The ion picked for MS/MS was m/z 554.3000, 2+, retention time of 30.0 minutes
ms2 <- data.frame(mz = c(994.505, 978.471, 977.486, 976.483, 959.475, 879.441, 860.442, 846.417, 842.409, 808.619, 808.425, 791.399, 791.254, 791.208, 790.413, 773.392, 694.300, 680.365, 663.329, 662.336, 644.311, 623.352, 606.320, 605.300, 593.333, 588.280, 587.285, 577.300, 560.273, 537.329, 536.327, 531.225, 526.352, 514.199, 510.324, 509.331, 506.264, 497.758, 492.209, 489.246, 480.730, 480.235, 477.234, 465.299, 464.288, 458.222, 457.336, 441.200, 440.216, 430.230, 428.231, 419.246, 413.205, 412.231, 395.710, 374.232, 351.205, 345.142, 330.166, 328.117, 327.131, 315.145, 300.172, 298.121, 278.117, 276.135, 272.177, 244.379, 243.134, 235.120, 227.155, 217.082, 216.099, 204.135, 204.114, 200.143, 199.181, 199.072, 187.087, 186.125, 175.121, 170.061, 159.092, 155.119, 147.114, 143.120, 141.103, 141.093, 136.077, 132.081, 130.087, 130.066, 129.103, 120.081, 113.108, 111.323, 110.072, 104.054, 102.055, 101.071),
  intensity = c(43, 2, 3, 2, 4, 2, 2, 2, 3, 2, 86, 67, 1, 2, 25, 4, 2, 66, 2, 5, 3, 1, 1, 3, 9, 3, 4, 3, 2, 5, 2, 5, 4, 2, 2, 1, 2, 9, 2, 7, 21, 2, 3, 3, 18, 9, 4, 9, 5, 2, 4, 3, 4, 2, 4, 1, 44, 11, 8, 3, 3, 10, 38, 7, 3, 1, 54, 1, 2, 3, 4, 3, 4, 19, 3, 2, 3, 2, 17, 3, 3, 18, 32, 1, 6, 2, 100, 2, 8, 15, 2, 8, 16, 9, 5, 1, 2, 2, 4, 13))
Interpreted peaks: [(808.425, "y7"), (791.399, "y7-NH3"), (680.365, "y6"), (272.177, "a2"), (351.205, "y3"), (994.505, "y8"), (300.172, "b2"), (159.092, "imm(W)"), (790.413, "y7-H2O"), (204.135, "y2"), (464.288, "y4"), (129.103, "y1-H2O"), (101.071, "imm(Q)"), (345.142, "internal QSE"), (315.145, "internal WQ"), (497.758, "y8++"), (593.333, "y5"), (120.081, "imm(F)"), (330.166, "internal SEI"), (489.246, "y8-NH3++"), (147.114, "y1"), (531.225, "internal WQSE"), (216.099, "internal QS"), (428.231, "b3"), (102.055, "imm(E)"), (395.710, "y7-H2O++"), (327.131, "internal QSE-H2O"), (217.082, "internal SE"), (644.311, "b5"), (186.125, "y2-H2O"), (477.234, "internal SEIF"), (977.486, "y8-NH3"), (243.134, "internal EI"), (130.087, "y1-NH3"), (199.072, "internal SE-H2O")]
First choice: IWQSEIFGK (confidence 0.99)
Mods: none
Monoisotopic mass: 1106.5760 Da
Explained intensity: 64%

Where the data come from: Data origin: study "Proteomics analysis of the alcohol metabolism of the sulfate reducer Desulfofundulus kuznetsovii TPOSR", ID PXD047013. The sample analysed here came from Desulfofundulus sp. TPOSR. Recorded for this sample: strain: TPOSR (DSM 110707); genome: GCF_011393055.1; material: cells; treatment: methanol (20 mM) as electron donor; time: mid-exponential phase. Digestion: trypsin. Mass spectrometer Orbitrap Exploris 480, fragmentation HCD.